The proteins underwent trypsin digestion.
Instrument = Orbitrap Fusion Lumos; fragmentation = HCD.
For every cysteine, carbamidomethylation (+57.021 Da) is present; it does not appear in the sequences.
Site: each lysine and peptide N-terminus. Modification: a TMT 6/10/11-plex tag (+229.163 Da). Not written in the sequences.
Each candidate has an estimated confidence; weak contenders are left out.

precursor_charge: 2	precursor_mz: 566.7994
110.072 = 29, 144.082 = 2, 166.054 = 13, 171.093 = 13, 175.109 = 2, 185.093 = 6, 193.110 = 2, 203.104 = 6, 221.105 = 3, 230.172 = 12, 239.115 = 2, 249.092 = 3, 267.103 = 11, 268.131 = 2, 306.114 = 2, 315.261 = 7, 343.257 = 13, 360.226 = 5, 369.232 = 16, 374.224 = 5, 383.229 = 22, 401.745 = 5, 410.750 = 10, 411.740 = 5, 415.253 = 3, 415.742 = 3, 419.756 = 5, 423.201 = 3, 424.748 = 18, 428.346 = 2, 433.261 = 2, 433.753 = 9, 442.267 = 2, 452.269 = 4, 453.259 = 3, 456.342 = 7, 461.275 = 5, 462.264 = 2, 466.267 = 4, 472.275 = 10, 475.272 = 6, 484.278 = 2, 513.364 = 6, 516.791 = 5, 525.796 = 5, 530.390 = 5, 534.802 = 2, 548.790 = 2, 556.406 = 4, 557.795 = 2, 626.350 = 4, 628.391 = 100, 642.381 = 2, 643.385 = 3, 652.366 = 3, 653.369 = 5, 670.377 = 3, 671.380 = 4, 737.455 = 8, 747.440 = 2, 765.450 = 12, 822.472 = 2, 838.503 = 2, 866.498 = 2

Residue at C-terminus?
Methionine, i.e. M.

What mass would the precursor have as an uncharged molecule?
First m/z − 1.00728, then × 2: 1131.584 Da.

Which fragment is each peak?
166.054 (y1 +M(ox)) | 267.103 (y2 +T) | 343.257 (b1 +I) | 456.342 (b2 +I) | 513.364 (b3 +G) | 628.391 (b4 +D) | 765.450 (b5 +H) | 383.229 (b5^2) | 866.498 (b6 +T) | 433.753 (b6^2) | 484.278 (b7^2 +T) | 203.104 (y2-64) | 249.092 (y2-18) | 747.440 (b5-18) | 374.224 (b5-18^2) | 424.748 (b6-18^2) | 475.272 (b7-18^2) | 315.261 (a1) | 428.346 (a2) | 737.455 (a5) | 838.503 (a6) | 534.802 (parent-64^2) | 557.795 (parent-18^2) | 221.105 (int. HT-18) | 239.115 (int. HT) | 423.201 (int. IGDH) | 110.072 (imm H) | 230.172 (cleaved tag)

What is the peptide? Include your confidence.
IIGDHTTM(ox)
Conf.: very high, 99%

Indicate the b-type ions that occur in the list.
b1, b2, b3, b4, b5, b6 and b7.

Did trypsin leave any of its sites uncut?
None were missed.

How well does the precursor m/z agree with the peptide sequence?
m/z calculated: 566.7971. Resulting error: +4.0 ppm.

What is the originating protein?
Pyruvate:ferredoxin oxidoreductase (Dhaf_0054, B8FY18), residues 438 to 445.